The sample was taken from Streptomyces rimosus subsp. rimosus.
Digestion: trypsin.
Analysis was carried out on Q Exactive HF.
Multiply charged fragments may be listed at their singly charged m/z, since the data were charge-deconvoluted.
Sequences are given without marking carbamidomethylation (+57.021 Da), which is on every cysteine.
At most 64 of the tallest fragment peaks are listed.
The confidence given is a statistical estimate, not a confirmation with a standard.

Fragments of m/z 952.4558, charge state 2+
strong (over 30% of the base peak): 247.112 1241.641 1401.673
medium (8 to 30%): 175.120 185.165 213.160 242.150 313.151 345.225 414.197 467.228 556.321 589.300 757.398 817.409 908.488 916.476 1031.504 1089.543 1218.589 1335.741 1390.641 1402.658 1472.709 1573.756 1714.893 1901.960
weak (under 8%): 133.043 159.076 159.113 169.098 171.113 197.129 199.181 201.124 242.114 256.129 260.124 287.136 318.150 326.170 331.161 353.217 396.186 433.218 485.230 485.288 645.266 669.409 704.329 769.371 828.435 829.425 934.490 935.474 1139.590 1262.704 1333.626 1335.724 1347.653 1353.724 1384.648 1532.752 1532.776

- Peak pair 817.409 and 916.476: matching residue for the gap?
  The difference is 99.067, which corresponds to valine (V), residue mass 99.068.

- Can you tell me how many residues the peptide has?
  A total of 18 residues.

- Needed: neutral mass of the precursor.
  With 1.00728 as the proton mass, (m/z − 1.00728) × 2 = 1902.897 Da.

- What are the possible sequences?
  TGTATACPLDVLDEDAVR
Est. probability: 99%

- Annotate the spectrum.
  y11 = 1241.641 | y12 = 1401.673 | y13 = 1472.709 | y9 = 1031.504 | y5 = 589.300 | y8 = 916.476 | internal VL = 213.160 | y1 = 175.120 | y14 = 1573.756 | internal VL-CO = 185.165 | b4-H2O = 313.151 | y7 = 817.409 | y3 = 345.225 | b5-H2O = 414.197 | b3-H2O = 242.114 | C(cam) immonium = 133.043 | y6 = 704.329 | y12-NH3 = 1384.648 | b7-H2O = 645.266 | b3 = 260.124 | internal AV = 171.113 | internal PLD = 326.170 | b2 = 159.076 | b4 = 331.161

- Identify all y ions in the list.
  y1, y3, y5, y6, y7, y8, y9, y11, y12, y13 and y14.

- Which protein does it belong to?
  Gluconate 5-dehydrogenase (gno2, A0ABY3ZCT4), residues 78 to 95.

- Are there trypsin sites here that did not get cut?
  The peptide contains none.

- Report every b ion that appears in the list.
  b2, b3 and b4.